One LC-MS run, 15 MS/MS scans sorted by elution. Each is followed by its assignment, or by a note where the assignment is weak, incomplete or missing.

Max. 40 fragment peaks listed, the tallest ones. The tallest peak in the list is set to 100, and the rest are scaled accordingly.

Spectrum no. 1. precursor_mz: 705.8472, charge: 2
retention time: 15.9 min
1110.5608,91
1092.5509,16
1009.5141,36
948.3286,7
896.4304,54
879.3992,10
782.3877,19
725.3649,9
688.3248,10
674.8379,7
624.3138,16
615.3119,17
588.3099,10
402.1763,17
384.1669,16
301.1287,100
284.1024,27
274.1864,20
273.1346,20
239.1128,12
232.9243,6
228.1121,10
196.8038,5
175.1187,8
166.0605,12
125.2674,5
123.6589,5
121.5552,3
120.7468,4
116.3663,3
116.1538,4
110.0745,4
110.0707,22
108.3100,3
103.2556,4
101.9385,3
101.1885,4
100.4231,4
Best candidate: no reliable match

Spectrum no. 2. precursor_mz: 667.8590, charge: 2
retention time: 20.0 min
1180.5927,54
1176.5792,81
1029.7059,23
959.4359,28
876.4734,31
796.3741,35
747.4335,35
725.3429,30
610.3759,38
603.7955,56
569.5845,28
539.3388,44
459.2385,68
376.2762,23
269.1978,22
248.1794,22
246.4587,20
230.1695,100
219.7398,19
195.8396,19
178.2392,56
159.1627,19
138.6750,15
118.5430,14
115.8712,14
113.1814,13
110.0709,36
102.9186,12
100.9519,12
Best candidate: [TMT6plex]-NDEHAYK[TMT6plex]
How sure: very strong
Theoretical neutral mass: 1333.7032 Da
Error: +0.2 ppm
Peaks accounted for:
1180.5927,54 (?)
1176.5792,81 (?)
1029.7059,23 (?)
959.4359,28 (b6)
876.4734,31 (y5)
796.3741,35 (b5)
747.4335,35 (y4)
725.3429,30 (b4)
610.3759,38 (y3)
603.7955,56 (?)
569.5845,28 (?)
539.3388,44 (y2)
459.2385,68 (b2)
376.2762,23 (y1)
269.1978,22 (?)
248.1794,22 (?)
246.4587,20 (?)
230.1695,100 (cleaved tag)
219.7398,19 (?)
195.8396,19 (?)
178.2392,56 (?)
159.1627,19 (?)
138.6750,15 (?)
118.5430,14 (?)
115.8712,14 (?)
113.1814,13 (?)
110.0709,36 (imm. H)
102.9186,12 (?)
100.9519,12 (?)

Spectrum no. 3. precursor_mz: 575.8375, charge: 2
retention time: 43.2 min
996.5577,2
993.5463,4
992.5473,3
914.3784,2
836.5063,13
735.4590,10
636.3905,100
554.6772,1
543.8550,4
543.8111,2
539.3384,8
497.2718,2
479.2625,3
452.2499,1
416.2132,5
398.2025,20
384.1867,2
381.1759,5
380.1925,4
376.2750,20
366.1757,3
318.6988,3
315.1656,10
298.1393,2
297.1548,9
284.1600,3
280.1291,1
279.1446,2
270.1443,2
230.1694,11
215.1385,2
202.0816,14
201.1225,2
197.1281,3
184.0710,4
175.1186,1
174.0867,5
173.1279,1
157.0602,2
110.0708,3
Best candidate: no confident match

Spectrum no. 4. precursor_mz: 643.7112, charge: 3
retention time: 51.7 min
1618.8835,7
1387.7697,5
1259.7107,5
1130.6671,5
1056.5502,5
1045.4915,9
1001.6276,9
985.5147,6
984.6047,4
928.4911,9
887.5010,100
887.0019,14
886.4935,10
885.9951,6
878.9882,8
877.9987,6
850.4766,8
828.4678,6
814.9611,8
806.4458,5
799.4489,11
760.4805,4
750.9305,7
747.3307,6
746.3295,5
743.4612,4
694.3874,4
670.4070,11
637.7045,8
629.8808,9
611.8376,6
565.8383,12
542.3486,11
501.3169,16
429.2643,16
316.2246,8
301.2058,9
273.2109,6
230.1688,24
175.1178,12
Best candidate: [TMT6plex]-QALENRDRIVEK[TMT6plex]
How sure: very weak
Peaks accounted for:
1618.8835,7 (?)
1387.7697,5 (y9)
1259.7107,5 (?)
1130.6671,5 (?)
1056.5502,5 (b7)
1045.4915,9 (?)
1001.6276,9 (?)
985.5147,6 (?)
984.6047,4 (?)
928.4911,9 (?)
887.5010,100 (?)
887.0019,14 (?)
886.4935,10 (?)
885.9951,6 (?)
878.9882,8 (?)
877.9987,6 (?)
850.4766,8 (?)
828.4678,6 (?)
814.9611,8 (?)
806.4458,5 (?)
799.4489,11 (?)
760.4805,4 (?)
750.9305,7 (y10^2+)
747.3307,6 (?)
746.3295,5 (?)
743.4612,4 (?)
694.3874,4 (y9^2+)
670.4070,11 (?)
637.7045,8 (parent-H2O^3+)
629.8808,9 (?)
611.8376,6 (?)
565.8383,12 (?)
542.3486,11 (b3)
501.3169,16 (?)
429.2643,16 (b2)
316.2246,8 (?)
301.2058,9 (?)
273.2109,6 (?)
230.1688,24 (cleaved tag)
175.1178,12 (?)

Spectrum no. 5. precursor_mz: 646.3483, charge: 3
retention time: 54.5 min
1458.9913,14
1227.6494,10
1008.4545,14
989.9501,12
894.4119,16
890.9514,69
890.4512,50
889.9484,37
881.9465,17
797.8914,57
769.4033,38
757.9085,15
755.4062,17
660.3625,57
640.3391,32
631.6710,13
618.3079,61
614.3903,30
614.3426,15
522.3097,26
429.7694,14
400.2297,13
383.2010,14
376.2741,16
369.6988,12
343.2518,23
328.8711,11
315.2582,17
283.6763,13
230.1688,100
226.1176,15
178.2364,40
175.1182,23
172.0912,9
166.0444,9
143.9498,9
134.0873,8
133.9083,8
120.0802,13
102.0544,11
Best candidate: [TMT6plex]-IC[Carbamidomethyl]DFENATK[TMT6plex]PQR
How sure: very strong
Theoretical neutral mass: 1936.0242 Da
Error: -0.6 ppm
Peaks accounted for:
1458.9913,14 (?)
1227.6494,10 (?)
1008.4545,14 (b6)
989.9501,12 (?)
894.4119,16 (b5)
890.9514,69 (?)
890.4512,50 (?)
889.9484,37 (?)
881.9465,17 (?)
797.8914,57 (y11^2+)
769.4033,38 (b9^2+)
757.9085,15 (?)
755.4062,17 (?)
660.3625,57 (y9^2+)
640.3391,32 (parent-H2O^3+)
631.6710,13 (?)
618.3079,61 (b3)
614.3903,30 (?)
614.3426,15 (?)
522.3097,26 (y7^2+)
429.7694,14 (y5^2+)
400.2297,13 (y3)
383.2010,14 (y3-NH3)
376.2741,16 (?)
369.6988,12 (?)
343.2518,23 (b1)
328.8711,11 (?)
315.2582,17 (a1)
283.6763,13 (?)
230.1688,100 (cleaved tag)
226.1176,15 (int(PQ))
178.2364,40 (?)
175.1182,23 (y1)
172.0912,9 (?)
166.0444,9 (?)
143.9498,9 (?)
134.0873,8 (?)
133.9083,8 (?)
120.0802,13 (imm. F)
102.0544,11 (imm. E)

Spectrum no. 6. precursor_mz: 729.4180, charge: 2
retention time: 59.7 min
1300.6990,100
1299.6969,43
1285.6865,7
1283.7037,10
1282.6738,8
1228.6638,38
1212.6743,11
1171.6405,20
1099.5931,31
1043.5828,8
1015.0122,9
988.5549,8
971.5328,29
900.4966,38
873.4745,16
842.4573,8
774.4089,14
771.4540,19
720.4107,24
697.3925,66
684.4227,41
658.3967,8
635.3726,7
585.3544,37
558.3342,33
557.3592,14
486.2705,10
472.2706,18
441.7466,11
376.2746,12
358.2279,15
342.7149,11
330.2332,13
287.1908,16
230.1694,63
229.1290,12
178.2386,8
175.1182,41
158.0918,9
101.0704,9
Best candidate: [TMT6plex]-GAGGLVSEAQLAR
How sure: very strong
Theoretical neutral mass: 1456.8201 Da
Error: +0.9 ppm
Peaks accounted for:
1300.6990,100 (?)
1299.6969,43 (?)
1285.6865,7 (?)
1283.7037,10 (b12)
1282.6738,8 (?)
1228.6638,38 (?)
1212.6743,11 (b11)
1171.6405,20 (y12)
1099.5931,31 (b10)
1043.5828,8 (y10)
1015.0122,9 (?)
988.5549,8 (?)
971.5328,29 (b9)
900.4966,38 (b8)
873.4745,16 (y8)
842.4573,8 (?)
774.4089,14 (y7)
771.4540,19 (b7)
720.4107,24 (parent-H2O^2+)
697.3925,66 (?)
684.4227,41 (b6)
658.3967,8 (?)
635.3726,7 (?)
585.3544,37 (b5)
558.3342,33 (y5)
557.3592,14 (a5)
486.2705,10 (?)
472.2706,18 (b4)
441.7466,11 (?)
376.2746,12 (?)
358.2279,15 (b2)
342.7149,11 (?)
330.2332,13 (a2)
287.1908,16 (b1)
230.1694,63 (cleaved tag)
229.1290,12 (y2-NH3)
178.2386,8 (?)
175.1182,41 (y1)
158.0918,9 (y1-NH3)
101.0704,9 (imm. Q)

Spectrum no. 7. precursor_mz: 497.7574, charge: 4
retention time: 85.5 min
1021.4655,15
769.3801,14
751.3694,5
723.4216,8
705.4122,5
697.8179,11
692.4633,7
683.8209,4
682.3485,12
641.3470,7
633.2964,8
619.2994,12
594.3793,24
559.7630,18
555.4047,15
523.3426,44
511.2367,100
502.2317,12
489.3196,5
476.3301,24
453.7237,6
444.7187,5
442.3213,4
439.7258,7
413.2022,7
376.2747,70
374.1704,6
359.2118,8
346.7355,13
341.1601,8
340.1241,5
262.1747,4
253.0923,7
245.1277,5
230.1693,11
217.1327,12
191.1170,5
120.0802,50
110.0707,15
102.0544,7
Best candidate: [TMT6plex]-EHWSHDPFEAFK[TMT6plex]
How sure: very strong
Theoretical neutral mass: 1986.9994 Da
Error: +0.6 ppm
Peaks accounted for:
1021.4655,15 (b6)
769.3801,14 (b4)
751.3694,5 (b4-H2O)
723.4216,8 (y4)
705.4122,5 (y4-H2O)
697.8179,11 (b9^2+)
692.4633,7 (?)
683.8209,4 (?)
682.3485,12 (b3)
641.3470,7 (?)
633.2964,8 (b8^2+)
619.2994,12 (?)
594.3793,24 (y3)
559.7630,18 (b7^2+)
555.4047,15 (?)
523.3426,44 (y2)
511.2367,100 (b6^2+)
502.2317,12 (b6-H2O^2+)
489.3196,5 (?)
476.3301,24 (?)
453.7237,6 (b5^2+)
444.7187,5 (b5-H2O^2+)
442.3213,4 (?)
439.7258,7 (?)
413.2022,7 (?)
376.2747,70 (y1)
374.1704,6 (int(PFE))
359.2118,8 (b1)
346.7355,13 (?)
341.1601,8 (b6^3+)
340.1241,5 (int(SHD))
262.1747,4 (y2^2+)
253.0923,7 (int(HD))
245.1277,5 (int(PF))
230.1693,11 (cleaved tag)
217.1327,12 (int(PF-CO))
191.1170,5 (?)
120.0802,50 (imm. F)
110.0707,15 (imm. H)
102.0544,7 (imm. E)

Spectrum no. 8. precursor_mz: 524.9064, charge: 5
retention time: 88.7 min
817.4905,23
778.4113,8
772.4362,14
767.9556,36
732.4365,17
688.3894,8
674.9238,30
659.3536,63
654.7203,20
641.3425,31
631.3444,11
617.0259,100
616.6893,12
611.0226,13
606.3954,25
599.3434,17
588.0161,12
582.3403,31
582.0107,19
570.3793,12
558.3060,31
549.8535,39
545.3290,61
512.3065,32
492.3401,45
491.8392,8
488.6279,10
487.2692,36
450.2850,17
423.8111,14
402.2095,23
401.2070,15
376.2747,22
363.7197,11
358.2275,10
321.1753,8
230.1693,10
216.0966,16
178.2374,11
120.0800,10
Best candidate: [TMT6plex]-QEATLSQVADHLDHIK[TMT6plex]K[TMT6plex]
How sure: very strong
Theoretical neutral mass: 2619.4953 Da
Error: +0.1 ppm
Peaks accounted for:
817.4905,23 (y10^2+)
778.4113,8 (?)
772.4362,14 (b5)
767.9556,36 (y9^2+)
732.4365,17 (y8^2+)
688.3894,8 (?)
674.9238,30 (y7^2+)
659.3536,63 (b4)
654.7203,20 (y13^3+)
641.3425,31 (b4-H2O)
631.3444,11 (?)
617.0259,100 (y12^3+)
616.6893,12 (?)
611.0226,13 (?)
606.3954,25 (y6^2+)
599.3434,17 (?)
588.0161,12 (y11^3+)
582.3403,31 (?)
582.0107,19 (?)
570.3793,12 (?)
558.3060,31 (b3)
549.8535,39 (y5^2+)
545.3290,61 (y10^3+)
512.3065,32 (y9^3+)
492.3401,45 (y4^2+)
491.8392,8 (?)
488.6279,10 (y8^3+)
487.2692,36 (b2)
450.2850,17 (y7^3+)
423.8111,14 (y3^2+)
402.2095,23 (?)
401.2070,15 (?)
376.2747,22 (y1)
363.7197,11 (?)
358.2275,10 (b1)
321.1753,8 (?)
230.1693,10 (cleaved tag)
216.0966,16 (int(SQ))
178.2374,11 (?)
120.0800,10 (?)

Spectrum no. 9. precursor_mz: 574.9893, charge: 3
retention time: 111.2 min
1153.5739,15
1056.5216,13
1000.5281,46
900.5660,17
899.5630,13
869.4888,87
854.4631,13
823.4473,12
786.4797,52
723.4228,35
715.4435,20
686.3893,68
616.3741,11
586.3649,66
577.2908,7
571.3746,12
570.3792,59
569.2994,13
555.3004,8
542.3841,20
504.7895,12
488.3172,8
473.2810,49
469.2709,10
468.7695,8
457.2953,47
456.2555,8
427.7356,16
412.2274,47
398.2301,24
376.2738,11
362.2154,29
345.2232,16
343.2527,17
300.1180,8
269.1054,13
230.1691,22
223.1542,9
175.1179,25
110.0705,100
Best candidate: [TMT6plex]-LNLPSDMHIQGLR
How sure: very strong
Theoretical neutral mass: 1721.9450 Da
Error: +0.6 ppm
Peaks accounted for:
1153.5739,15 (y10)
1056.5216,13 (y9)
1000.5281,46 (b7)
900.5660,17 (?)
899.5630,13 (?)
869.4888,87 (b6)
854.4631,13 (y7)
823.4473,12 (?)
786.4797,52 (?)
723.4228,35 (y6)
715.4435,20 (?)
686.3893,68 (?)
616.3741,11 (?)
586.3649,66 (y5)
577.2908,7 (y10^2+)
571.3746,12 (?)
570.3792,59 (b3)
569.2994,13 (b8^2+)
555.3004,8 (?)
542.3841,20 (a3)
504.7895,12 (?)
488.3172,8 (?)
473.2810,49 (y4)
469.2709,10 (?)
468.7695,8 (?)
457.2953,47 (b2)
456.2555,8 (y4-NH3)
427.7356,16 (y7^2+)
412.2274,47 (?)
398.2301,24 (?)
376.2738,11 (?)
362.2154,29 (y6^2+)
345.2232,16 (y3)
343.2527,17 (b1)
300.1180,8 (int(PSD))
269.1054,13 (int(MH))
230.1691,22 (cleaved tag)
223.1542,9 (?)
175.1179,25 (y1)
110.0705,100 (imm. H)

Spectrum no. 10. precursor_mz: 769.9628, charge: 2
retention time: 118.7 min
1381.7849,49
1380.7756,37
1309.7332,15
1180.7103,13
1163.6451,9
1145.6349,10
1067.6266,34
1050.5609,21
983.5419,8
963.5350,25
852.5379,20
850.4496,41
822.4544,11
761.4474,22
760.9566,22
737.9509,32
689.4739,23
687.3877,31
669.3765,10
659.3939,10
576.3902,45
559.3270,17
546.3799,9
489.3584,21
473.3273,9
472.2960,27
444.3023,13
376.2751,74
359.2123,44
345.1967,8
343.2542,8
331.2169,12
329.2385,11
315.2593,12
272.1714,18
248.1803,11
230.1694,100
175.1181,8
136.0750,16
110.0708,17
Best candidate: [TMT6plex]-EISQYISLK[TMT6plex]
How sure: very strong
Theoretical neutral mass: 1537.9121 Da
Error: -0.7 ppm
Peaks accounted for:
1381.7849,49 (?)
1380.7756,37 (?)
1309.7332,15 (?)
1180.7103,13 (y8)
1163.6451,9 (b8)
1145.6349,10 (b8-H2O)
1067.6266,34 (y7)
1050.5609,21 (b7)
983.5419,8 (?)
963.5350,25 (b6)
852.5379,20 (y5)
850.4496,41 (b5)
822.4544,11 (a5)
761.4474,22 (parent-NH3^2+)
760.9566,22 (parent-H2O^2+)
737.9509,32 (?)
689.4739,23 (y4)
687.3877,31 (b4)
669.3765,10 (b4-H2O)
659.3939,10 (a4)
576.3902,45 (y3)
559.3270,17 (b3)
546.3799,9 (?)
489.3584,21 (y2)
473.3273,9 (?)
472.2960,27 (b2)
444.3023,13 (a2)
376.2751,74 (y1)
359.2123,44 (b1)
345.1967,8 (?)
343.2542,8 (?)
331.2169,12 (a1)
329.2385,11 (?)
315.2593,12 (?)
272.1714,18 (?)
248.1803,11 (?)
230.1694,100 (cleaved tag)
175.1181,8 (?)
136.0750,16 (imm. Y)
110.0708,17 (?)

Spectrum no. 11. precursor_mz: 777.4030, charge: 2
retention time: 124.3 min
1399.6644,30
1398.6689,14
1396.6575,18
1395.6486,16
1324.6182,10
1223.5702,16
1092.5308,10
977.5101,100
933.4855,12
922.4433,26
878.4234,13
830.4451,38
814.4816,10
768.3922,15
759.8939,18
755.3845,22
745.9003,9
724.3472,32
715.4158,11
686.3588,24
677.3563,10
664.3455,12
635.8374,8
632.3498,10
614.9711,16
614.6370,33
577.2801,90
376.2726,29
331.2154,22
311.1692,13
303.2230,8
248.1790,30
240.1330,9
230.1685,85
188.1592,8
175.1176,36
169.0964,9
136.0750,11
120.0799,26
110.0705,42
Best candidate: [TMT6plex]-TMDFPTPAAAFR
How sure: very strong
Theoretical neutral mass: 1552.7911 Da
Error: +0.2 ppm
Peaks accounted for:
1399.6644,30 (?)
1398.6689,14 (?)
1396.6575,18 (?)
1395.6486,16 (?)
1324.6182,10 (?)
1223.5702,16 (y11)
1092.5308,10 (y10)
977.5101,100 (y9)
933.4855,12 (?)
922.4433,26 (b6)
878.4234,13 (?)
830.4451,38 (y8)
814.4816,10 (?)
768.3922,15 (parent-H2O^2+)
759.8939,18 (?)
755.3845,22 (?)
745.9003,9 (?)
724.3472,32 (b4)
715.4158,11 (?)
686.3588,24 (?)
677.3563,10 (?)
664.3455,12 (?)
635.8374,8 (?)
632.3498,10 (y6)
614.9711,16 (?)
614.6370,33 (?)
577.2801,90 (b3)
376.2726,29 (?)
331.2154,22 (b1)
311.1692,13 (int(PAAA))
303.2230,8 (a1)
248.1790,30 (?)
240.1330,9 (int(PAA))
230.1685,85 (cleaved tag)
188.1592,8 (?)
175.1176,36 (y1)
169.0964,9 (int(PA))
136.0750,11 (?)
120.0799,26 (imm. F)
110.0705,42 (?)

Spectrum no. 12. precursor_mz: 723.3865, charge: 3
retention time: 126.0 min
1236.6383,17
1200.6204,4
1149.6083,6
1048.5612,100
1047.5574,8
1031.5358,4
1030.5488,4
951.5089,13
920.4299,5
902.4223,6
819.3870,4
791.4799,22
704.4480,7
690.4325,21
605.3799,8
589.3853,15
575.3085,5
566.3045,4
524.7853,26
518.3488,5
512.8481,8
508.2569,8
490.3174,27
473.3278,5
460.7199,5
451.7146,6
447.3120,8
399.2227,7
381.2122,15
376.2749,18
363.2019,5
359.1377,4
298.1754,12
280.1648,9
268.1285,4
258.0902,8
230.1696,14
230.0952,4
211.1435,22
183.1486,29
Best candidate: [TMT6plex]-ADM[Oxidation]GGAATIC[Carbamidomethyl]SAIVSAAK[TMT6plex]
How sure: strong
Theoretical neutral mass: 2167.1383 Da
Error: -0.3 ppm
Peaks accounted for:
1236.6383,17 (?)
1200.6204,4 (?)
1149.6083,6 (?)
1048.5612,100 (?)
1047.5574,8 (?)
1031.5358,4 (?)
1030.5488,4 (?)
951.5089,13 (?)
920.4299,5 (b8)
902.4223,6 (b8-H2O)
819.3870,4 (b7)
791.4799,22 (?)
704.4480,7 (y5)
690.4325,21 (?)
605.3799,8 (y4)
589.3853,15 (?)
575.3085,5 (?)
566.3045,4 (?)
524.7853,26 (?)
518.3488,5 (y3)
512.8481,8 (?)
508.2569,8 (?)
490.3174,27 (?)
473.3278,5 (?)
460.7199,5 (?)
451.7146,6 (?)
447.3120,8 (y2)
399.2227,7 (?)
381.2122,15 (?)
376.2749,18 (y1)
363.2019,5 (?)
359.1377,4 (?)
298.1754,12 (?)
280.1648,9 (?)
268.1285,4 (?)
258.0902,8 (?)
230.1696,14 (cleaved tag)
230.0952,4 (?)
211.1435,22 (?)
183.1486,29 (?)

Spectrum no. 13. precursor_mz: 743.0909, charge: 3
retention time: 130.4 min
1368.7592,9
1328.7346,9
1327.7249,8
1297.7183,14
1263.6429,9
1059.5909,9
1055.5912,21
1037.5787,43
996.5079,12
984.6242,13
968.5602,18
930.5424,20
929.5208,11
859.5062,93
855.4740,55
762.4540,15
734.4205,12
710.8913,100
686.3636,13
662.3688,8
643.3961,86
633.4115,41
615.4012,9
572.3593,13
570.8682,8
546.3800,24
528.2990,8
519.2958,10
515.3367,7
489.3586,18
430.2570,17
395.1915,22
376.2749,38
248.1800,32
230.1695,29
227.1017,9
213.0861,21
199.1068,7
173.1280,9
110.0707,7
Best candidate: [TMT6plex]-VSVGAPDLSLEAPESGIK[TMT6plex]
How sure: very strong
Theoretical neutral mass: 2226.2513 Da
Error: -0.2 ppm
Peaks accounted for:
1368.7592,9 (b12)
1328.7346,9 (?)
1327.7249,8 (?)
1297.7183,14 (b11)
1263.6429,9 (?)
1059.5909,9 (y8)
1055.5912,21 (b9)
1037.5787,43 (b9-H2O)
996.5079,12 (?)
984.6242,13 (?)
968.5602,18 (b8)
930.5424,20 (y7)
929.5208,11 (?)
859.5062,93 (y6)
855.4740,55 (b7)
762.4540,15 (y5)
734.4205,12 (?)
710.8913,100 (?)
686.3636,13 (?)
662.3688,8 (?)
643.3961,86 (b5)
633.4115,41 (y4)
615.4012,9 (y4-H2O)
572.3593,13 (b4)
570.8682,8 (?)
546.3800,24 (y3)
528.2990,8 (?)
519.2958,10 (?)
515.3367,7 (b3)
489.3586,18 (y2)
430.2570,17 (y6^2+)
395.1915,22 (?)
376.2749,38 (y1)
248.1800,32 (?)
230.1695,29 (cleaved tag)
227.1017,9 (int(PE))
213.0861,21 (int(PD))
199.1068,7 (int(PE-CO))
173.1280,9 (?)
110.0707,7 (?)

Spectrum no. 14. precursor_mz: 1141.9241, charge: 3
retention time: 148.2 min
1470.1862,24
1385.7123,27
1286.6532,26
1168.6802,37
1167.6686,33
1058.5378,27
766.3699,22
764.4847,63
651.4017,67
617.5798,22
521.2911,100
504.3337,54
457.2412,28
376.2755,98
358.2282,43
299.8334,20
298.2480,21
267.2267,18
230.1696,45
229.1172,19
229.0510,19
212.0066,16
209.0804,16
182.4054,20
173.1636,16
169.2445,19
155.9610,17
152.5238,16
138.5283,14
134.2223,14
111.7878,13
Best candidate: [TMT6plex]-QYPPNTQVEVQNDGAESAVFQQLFQK[TMT6plex]
How sure: strong
Theoretical neutral mass: 3422.7512 Da
Error: -0.2 ppm
Peaks accounted for:
1470.1862,24 (?)
1385.7123,27 (b10)
1286.6532,26 (b9)
1168.6802,37 (y7 13C)
1167.6686,33 (y7)
1058.5378,27 (b7)
766.3699,22 (?)
764.4847,63 (y4)
651.4017,67 (y3)
617.5798,22 (?)
521.2911,100 (b2)
504.3337,54 (y2)
457.2412,28 (?)
376.2755,98 (y1)
358.2282,43 (b1)
299.8334,20 (?)
298.2480,21 (?)
267.2267,18 (?)
230.1696,45 (cleaved tag)
229.1172,19 (int(VE))
229.0510,19 (?)
212.0066,16 (?)
209.0804,16 (?)
182.4054,20 (?)
173.1636,16 (?)
169.2445,19 (?)
155.9610,17 (?)
152.5238,16 (?)
138.5283,14 (?)
134.2223,14 (?)
111.7878,13 (?)

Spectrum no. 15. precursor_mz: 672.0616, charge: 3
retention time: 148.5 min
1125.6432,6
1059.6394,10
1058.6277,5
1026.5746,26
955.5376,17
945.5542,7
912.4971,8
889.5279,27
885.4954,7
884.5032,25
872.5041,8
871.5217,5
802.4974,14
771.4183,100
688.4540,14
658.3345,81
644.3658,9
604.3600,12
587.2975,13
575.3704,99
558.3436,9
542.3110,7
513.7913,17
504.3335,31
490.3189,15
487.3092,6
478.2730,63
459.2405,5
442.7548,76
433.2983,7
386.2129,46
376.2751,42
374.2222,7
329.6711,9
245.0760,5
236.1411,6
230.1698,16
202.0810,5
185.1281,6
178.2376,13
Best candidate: [TMT6plex]-NDGAAILAAVSNIAQK[TMT6plex]
How sure: very strong
Theoretical neutral mass: 2013.1624 Da
Error: +0.3 ppm
Peaks accounted for:
1125.6432,6 (b10)
1059.6394,10 (y8)
1058.6277,5 (?)
1026.5746,26 (b9)
955.5376,17 (b8)
945.5542,7 (?)
912.4971,8 (?)
889.5279,27 (y6)
885.4954,7 (?)
884.5032,25 (b7)
872.5041,8 (y6-NH3)
871.5217,5 (y6-H2O)
802.4974,14 (y5)
771.4183,100 (b6)
688.4540,14 (y4)
658.3345,81 (b5)
644.3658,9 (?)
604.3600,12 (?)
587.2975,13 (b4)
575.3704,99 (y3)
558.3436,9 (y3-NH3)
542.3110,7 (?)
513.7913,17 (?)
504.3335,31 (y2)
490.3189,15 (?)
487.3092,6 (y2-NH3)
478.2730,63 (?)
459.2405,5 (b2)
442.7548,76 (?)
433.2983,7 (?)
386.2129,46 (?)
376.2751,42 (y1)
374.2222,7 (?)
329.6711,9 (?)
245.0760,5 (?)
236.1411,6 (?)
230.1698,16 (cleaved tag)
202.0810,5 (int(SN))
185.1281,6 (int(AI))
178.2376,13 (?)

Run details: Species: Felis catus. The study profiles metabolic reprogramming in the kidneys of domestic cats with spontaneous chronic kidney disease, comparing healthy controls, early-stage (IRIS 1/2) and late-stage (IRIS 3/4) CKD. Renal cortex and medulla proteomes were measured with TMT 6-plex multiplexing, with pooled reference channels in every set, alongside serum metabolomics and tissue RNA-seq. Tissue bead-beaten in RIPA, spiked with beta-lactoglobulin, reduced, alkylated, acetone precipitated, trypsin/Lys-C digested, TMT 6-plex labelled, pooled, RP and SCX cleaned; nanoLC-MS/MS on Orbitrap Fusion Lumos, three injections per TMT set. The sample: material: kidney cortex. The digest was prepared with trypsin. Acquired on Orbitrap Fusion Lumos.